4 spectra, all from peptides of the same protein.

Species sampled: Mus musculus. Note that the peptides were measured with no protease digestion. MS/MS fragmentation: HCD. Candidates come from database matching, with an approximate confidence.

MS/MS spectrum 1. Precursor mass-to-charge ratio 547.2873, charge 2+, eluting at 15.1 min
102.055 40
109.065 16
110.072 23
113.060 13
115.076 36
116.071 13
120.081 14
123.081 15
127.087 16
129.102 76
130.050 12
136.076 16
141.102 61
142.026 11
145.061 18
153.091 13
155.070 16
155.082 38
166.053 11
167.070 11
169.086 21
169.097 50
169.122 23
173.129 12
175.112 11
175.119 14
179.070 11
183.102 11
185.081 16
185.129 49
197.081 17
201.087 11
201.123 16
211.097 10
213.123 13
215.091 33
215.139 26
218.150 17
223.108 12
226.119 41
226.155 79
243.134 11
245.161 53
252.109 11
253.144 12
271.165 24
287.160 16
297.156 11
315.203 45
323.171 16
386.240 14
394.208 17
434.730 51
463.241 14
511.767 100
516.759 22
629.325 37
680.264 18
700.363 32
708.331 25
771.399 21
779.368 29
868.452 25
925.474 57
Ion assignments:
  102.055 imm. E
  127.087 internal PG-CO
  141.102 a2
  155.082 internal PG
  169.097 b2
  201.087 internal EA
  201.123 y2-NH3
  218.150 y2
  226.119 b3
  226.155 internal PK
  297.156 internal GPAA
  315.203 y3
  323.171 b4
  386.240 y4
  394.208 b5
  434.730 y10++
  463.241 y11++
  511.767 y12++
  629.325 y7
  700.363 y8
  708.331 b9
  771.399 y9
  779.368 b10
  868.452 y10
  925.474 y11
Best candidate: APGPAAGGEAPKA (0.99)

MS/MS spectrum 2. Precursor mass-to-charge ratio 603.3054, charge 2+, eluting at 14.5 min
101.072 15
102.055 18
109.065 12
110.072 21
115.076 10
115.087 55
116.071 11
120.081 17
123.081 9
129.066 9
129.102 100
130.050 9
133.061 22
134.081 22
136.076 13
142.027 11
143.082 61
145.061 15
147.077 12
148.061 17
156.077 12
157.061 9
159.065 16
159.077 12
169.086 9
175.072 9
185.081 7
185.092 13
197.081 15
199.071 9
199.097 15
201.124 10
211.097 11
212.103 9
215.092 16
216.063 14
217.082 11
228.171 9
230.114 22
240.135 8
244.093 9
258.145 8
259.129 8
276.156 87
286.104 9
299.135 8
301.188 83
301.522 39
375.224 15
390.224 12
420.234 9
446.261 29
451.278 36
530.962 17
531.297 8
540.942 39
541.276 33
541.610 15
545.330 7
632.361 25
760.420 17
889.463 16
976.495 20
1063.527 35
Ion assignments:
  101.072 imm. Q
  102.055 imm. E
  115.087 a2
  130.050 y1-H2O
  143.082 b2
  148.061 y1
  212.103 b3-H2O
  230.114 b3
  258.145 y2-H2O
  259.129 y2-NH3
  276.156 y2
  299.135 b4-H2O
  375.224 y3
  446.261 y4
  545.330 y5
  632.361 y6
  760.420 y7
  889.463 y8
  976.495 y9
  1063.527 y10
Best candidate: AASSEQSVAVKE (0.99)

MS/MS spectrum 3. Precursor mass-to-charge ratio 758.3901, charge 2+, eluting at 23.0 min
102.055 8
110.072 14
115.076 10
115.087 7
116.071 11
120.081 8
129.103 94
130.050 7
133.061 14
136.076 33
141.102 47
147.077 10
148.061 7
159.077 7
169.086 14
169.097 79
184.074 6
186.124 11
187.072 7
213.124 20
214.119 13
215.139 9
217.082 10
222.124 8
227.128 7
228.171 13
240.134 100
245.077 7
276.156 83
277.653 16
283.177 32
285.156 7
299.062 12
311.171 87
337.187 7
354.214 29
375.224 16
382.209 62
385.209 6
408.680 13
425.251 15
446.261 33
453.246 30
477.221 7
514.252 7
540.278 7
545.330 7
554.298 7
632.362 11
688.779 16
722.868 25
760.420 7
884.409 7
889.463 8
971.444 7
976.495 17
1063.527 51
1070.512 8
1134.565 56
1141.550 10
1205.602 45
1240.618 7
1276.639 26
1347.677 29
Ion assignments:
  102.055 imm. E
  130.050 y1-H2O
  141.102 a2
  148.061 y1
  159.077 internal AS
  169.097 b2
  214.119 internal AAA
  217.082 internal SE
  222.124 b3-H2O
  228.171 internal VK
  240.134 b3
  276.156 y2
  283.177 a4
  285.156 internal AAAA
  311.171 b4
  354.214 a5
  375.224 y3
  382.209 b5
  425.251 a6
  446.261 y4
  453.246 b6
  540.278 b7
  545.330 y5
  632.362 y6
  722.868 y15++
  760.420 y7
  884.409 b10
  889.463 y8
  971.444 b11
  976.495 y9
  1063.527 y10
  1070.512 b12
  1134.565 y11
  1141.550 b13
  1205.602 y12
  1240.618 b14
  1276.639 y13
  1347.677 y14
Best candidate: APAAAASSEQSVAVKE (0.99)

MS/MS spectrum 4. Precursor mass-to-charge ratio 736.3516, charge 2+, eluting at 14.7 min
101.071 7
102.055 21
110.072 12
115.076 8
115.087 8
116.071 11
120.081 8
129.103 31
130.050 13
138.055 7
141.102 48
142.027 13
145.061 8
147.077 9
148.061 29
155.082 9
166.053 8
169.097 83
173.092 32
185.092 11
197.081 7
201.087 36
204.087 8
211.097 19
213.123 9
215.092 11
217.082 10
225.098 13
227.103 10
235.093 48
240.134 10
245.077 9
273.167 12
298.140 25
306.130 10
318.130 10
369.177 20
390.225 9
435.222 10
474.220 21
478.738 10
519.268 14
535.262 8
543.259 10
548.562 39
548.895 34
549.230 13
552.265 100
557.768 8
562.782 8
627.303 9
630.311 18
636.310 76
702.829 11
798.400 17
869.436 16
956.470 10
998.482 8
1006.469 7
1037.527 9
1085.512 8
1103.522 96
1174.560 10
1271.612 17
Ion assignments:
  102.055 imm. E
  130.050 y1-H2O
  141.102 internal PA-CO
  148.061 y1
  169.097 internal PA
  173.092 a2
  185.092 internal PS
  201.087 b2
  217.082 y2-H2O
  227.103 internal EP
  235.093 y2
  240.134 internal PAA
  298.140 b3
  306.130 y3
  369.177 b4
  474.220 y5
  543.259 y11-H2O++
  552.265 y11++
  627.303 y13-H2O++
  630.311 internal PSSKET
  636.310 y13++
  998.482 b10
  1006.469 y10
  1085.512 y11-H2O
  1103.522 y11
  1174.560 y12
  1271.612 y13
Best candidate: AEPAPSSKETPAASE (0.98)

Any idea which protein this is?
Brain acid soluble protein 1 (Basp1, Q91XV3).

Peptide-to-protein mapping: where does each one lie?
APGPAAGGEAPKA (112-124), AEPAPSSKETPAASE (174-188), APAAAASSEQSVAVKE (211-226), AASSEQSVAVKE (215-226).

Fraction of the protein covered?
Of the 226 residues in the protein, the peptides cover 44, or 19%.